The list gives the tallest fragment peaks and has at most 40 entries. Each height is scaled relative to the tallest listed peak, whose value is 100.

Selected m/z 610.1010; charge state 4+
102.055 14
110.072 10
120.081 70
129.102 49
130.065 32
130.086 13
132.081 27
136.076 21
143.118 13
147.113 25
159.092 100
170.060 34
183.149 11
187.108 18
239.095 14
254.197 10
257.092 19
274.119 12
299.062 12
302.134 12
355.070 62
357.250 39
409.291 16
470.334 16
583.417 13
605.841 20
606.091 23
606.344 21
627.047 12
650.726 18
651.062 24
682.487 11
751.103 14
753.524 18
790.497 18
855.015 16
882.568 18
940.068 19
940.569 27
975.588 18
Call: WSDVAGLEGAKEALKEAVILPIK [0.99]
PTMs: none; Monoisotopic mass: 2436.3628 Da; Precursor error: +5.0 ppm; Share of listed intensity explained: 61%; Backbone bonds with an ion: 13 of 22; Protein match: Vacuolar protein sorting-associated protein 4B (VPS4B, O75351); Location: 133-155; Protein's organism: Homo sapiens; Neutral mass: 2436.375 Da; Residues whose order the peaks leave open: D3-V4, G6-L7, G9-K15, P21-I22
Peak assignments: {"imm E": 102.055, "y(1)-H2O+": 129.102, "y(1)-NH3+": 130.086, "y(1)+": 147.113, "imm W": 159.092, "b(2)+": 274.119, "internal-SDV": 302.134, "y(3)+": 357.250, "y(4)+": 470.334, "y(5)+": 583.417, "precursor-NH3++++": 605.841, "precursor-NH3++++ iso1": 606.091, "precursor-NH3++++ iso2": 606.344, "y(18)+++": 627.047, "y(19)+++": 650.726, "y(19)+++ iso1": 651.062, "y(6)+": 682.487, "y(22)+++": 751.103, "y(7)+": 753.524, "y(15)++": 790.497, "y(16)++": 855.015, "y(8)+": 882.568, "y(18)++": 940.068, "y(18)++ iso1": 940.569, "y(19)++": 975.588}

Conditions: Sample from Homo sapiens. Sample details: extract: whole proteome; method: triplex SILAC (light/medium/heavy), basic reversed-phase fractionation, Q Exactive; silac mix: light DMSO, medium lenalidomide 1 uM, heavy lenalidomide 10 uM; fraction: 02. Peptides were generated by digestion with trypsin. Fragment ions were generated by HCD.